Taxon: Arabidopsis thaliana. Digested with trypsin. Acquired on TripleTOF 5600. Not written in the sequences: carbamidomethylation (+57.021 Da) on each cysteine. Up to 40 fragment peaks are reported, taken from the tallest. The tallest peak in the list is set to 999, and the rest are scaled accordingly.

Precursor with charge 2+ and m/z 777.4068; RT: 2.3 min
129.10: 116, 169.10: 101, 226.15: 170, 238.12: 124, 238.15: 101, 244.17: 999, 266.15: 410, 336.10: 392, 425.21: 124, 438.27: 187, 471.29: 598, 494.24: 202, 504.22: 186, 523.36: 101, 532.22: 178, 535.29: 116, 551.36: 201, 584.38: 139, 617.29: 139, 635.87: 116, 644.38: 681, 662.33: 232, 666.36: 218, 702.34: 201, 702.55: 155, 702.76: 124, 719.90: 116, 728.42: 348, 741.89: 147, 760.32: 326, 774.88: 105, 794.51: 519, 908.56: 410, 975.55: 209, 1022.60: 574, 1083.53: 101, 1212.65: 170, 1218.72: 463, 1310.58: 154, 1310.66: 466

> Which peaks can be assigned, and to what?
244.17 y2 +PK, 471.29 y5 +GGI, 584.38 y6 +L, 794.51 y8 +PL, 908.56 y9 +N, 1022.60 y10 +N, 1218.72 y12 +PV, 741.89 y14²⁺ +PS[+79.9663], 169.10 b2 +AP, 336.10 b3 +S[+79.9663], 532.22 b5 +PV, 1083.53 b10, 1310.66 b13 +GGI, 129.10 y1-H2O, 644.38 y13-H3PO4²⁺, 238.12 b3-H3PO4, 662.33 b7-H3PO4, 504.22 a5, 728.42 p-H3PO4²⁺, 425.21 int PVNN, 438.27 int NPLL

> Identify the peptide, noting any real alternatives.
APS[+79.9663]PVNNPLLGGIPK
Est. probability: 0.99

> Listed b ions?
b2, b3, b5, b10 and b13.

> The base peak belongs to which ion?
The annotation at m/z 244.17 is y2, which stands for the last 2 residues (PK), charge 1+.

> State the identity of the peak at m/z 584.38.
The m/z 584.38 peak is y6, meaning the last 6 residues (LGGIPK), charge 1+.